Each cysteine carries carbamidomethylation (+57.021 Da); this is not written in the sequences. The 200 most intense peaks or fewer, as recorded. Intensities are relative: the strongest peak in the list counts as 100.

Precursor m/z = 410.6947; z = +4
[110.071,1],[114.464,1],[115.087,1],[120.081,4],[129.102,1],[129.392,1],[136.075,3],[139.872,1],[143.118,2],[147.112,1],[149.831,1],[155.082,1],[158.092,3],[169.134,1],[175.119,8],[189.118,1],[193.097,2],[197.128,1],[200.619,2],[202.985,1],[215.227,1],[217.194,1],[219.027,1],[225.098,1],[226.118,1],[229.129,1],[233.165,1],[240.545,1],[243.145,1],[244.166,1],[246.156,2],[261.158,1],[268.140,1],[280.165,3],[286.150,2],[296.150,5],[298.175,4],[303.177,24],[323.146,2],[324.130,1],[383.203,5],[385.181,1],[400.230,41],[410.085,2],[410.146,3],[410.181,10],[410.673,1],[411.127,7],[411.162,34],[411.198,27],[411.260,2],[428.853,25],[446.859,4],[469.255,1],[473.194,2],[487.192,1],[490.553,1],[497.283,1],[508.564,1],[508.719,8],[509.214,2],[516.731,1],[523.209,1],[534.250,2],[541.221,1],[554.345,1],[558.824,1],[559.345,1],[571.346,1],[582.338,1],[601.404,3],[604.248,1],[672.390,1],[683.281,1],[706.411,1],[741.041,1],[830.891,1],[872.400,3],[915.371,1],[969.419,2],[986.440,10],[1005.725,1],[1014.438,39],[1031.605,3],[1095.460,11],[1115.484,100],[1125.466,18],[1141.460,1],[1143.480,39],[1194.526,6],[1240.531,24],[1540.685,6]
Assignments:
m/z 136.075: immonium Y
m/z 143.118: a2+
m/z 155.082: internal-PG
m/z 158.092: y1-NH3+
m/z 175.119: y1+
m/z 200.619: y4++
m/z 226.118: internal-PGA
m/z 229.129: y2-NH3+
m/z 246.156: y2+
m/z 286.150: y3-NH3+
m/z 303.177: y3+
m/z 324.130: y6-NH3++
m/z 383.203: y4-NH3+
m/z 400.230: y4+
m/z 497.283: y5+
m/z 1115.484: a10+
m/z 1125.466: b10-H2O+
m/z 1143.480: b10+
m/z 1240.531: b11+
m/z 1540.685: y14+
Peptide candidates:
1) VALVYGQMNEPPGAR with a calcium ion in place of two protons (+37.947 Da); the site is not settled (40%)

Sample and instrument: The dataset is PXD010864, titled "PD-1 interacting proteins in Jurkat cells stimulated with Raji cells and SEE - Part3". Material from Homo sapiens was analysed. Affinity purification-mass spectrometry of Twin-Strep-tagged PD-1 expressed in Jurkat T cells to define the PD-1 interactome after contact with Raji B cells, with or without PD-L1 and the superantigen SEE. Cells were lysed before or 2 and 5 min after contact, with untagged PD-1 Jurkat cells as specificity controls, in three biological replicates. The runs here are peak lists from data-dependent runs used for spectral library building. Sample conditions: strain: Jurkat T cells with Raji B cells; material: cell lysate; extract: Strep-Tactin affinity purification of PD-1 complexes. Proteins were digested with trypsin. The instrument was Orbitrap Fusion Lumos. The software merged each recognised isotope cluster into one peak at charge 1.